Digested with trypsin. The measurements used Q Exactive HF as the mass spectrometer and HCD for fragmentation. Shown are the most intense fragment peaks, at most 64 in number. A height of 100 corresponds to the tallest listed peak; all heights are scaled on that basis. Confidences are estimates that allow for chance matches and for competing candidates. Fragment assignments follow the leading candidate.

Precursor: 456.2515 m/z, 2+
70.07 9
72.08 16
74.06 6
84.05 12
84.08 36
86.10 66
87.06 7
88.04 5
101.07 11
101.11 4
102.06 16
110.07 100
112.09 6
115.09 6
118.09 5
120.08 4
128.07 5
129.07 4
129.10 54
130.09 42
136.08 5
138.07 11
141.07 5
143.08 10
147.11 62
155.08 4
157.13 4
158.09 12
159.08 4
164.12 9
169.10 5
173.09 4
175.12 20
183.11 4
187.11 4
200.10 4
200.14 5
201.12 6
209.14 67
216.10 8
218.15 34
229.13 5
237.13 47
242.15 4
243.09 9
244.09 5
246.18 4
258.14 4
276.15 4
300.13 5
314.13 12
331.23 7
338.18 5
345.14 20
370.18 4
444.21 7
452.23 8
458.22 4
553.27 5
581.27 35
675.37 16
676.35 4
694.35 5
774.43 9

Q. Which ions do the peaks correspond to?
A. 147.11: y1 +K, 218.15: y2 +A, 331.23: y3 +I, 675.37: y6 +TNE, 774.43: y7 +V, 237.13: b2 +HV, 338.18: b3 +T, 452.23: b4 +N, 581.27: b5 +E, 694.35: b6 +I, 129.10: y1-18, 130.09: y1-17, 200.14: y2-18, 201.12: y2-17, 209.14: a2, 553.27: a5, 216.10: internal-TN, 244.09: internal-NE, 345.14: internal-TNE, 444.21: internal-VTNE, 458.22: internal-TNEI, 72.08: Imm-V, 74.06: Imm-T, 84.05: Imm-E-18, 84.08: Imm-K-17, 86.10: Imm-L/I, 87.06: Imm-N, 101.11: Imm-K, 102.06: Imm-E, 110.07: Imm-H

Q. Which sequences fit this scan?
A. HVTNEIAK
Assignment confidence: 99%

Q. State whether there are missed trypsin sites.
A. No missed sites.